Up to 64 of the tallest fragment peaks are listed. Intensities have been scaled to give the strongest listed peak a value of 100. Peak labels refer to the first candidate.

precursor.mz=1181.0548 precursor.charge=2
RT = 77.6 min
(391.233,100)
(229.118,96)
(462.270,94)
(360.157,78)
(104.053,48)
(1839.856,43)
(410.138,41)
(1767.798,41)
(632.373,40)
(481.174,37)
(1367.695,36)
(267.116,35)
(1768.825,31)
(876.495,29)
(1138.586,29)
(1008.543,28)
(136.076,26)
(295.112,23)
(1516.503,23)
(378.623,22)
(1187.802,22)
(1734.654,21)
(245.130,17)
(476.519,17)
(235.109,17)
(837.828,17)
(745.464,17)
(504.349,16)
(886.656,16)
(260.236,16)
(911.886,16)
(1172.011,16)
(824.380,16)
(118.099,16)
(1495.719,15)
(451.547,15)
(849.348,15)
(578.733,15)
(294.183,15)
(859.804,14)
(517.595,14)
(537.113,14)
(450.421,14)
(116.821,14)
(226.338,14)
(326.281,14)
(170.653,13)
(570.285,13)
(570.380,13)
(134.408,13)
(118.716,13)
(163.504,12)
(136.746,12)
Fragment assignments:
* 294.183 = y2+
* 391.233 = y3+
* 462.270 = y4+
* 632.373 = y6+
* 745.464 = y7+
* 876.495 = y8+
* 1138.586 = y10+
* 229.118 = b2+
* 360.157 = b3+
* 849.348 = b8-H2O+
* 235.109 = int. YA
* 245.130 = int. LM
* 267.116 = int. MY-CO
* 295.112 = int. MY
* 410.138 = int. DMY
* 481.174 = int. DMYA
* 104.053 = imm M
* 136.076 = imm Y
Best hit: IDMYADGTQDLMMMIAVAPFK - very likely
Mods: none; Mass error: +1.1 ppm; Share of listed intensity explained: 54%; Bond coverage: 9 of 20; Protein match: Glutathione S-transferase A4 (Gsta4, P24472); Residues: 92-112; Observed mass: 2360.095 Da; Residues the ladder does not order: I1-D2, Y4-L11, A16-V17, F20-K21

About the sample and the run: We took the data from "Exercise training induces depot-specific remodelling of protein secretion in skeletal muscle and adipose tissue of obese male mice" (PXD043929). The sample comes from Mus musculus. Conditions of this sample: material: visceral (epididymal) adipose tissue explant secretome; treatment: exercise training; health: obese; medium: EX-CELL 325 PF CHO serum-free medium. Proteolysis: trypsin.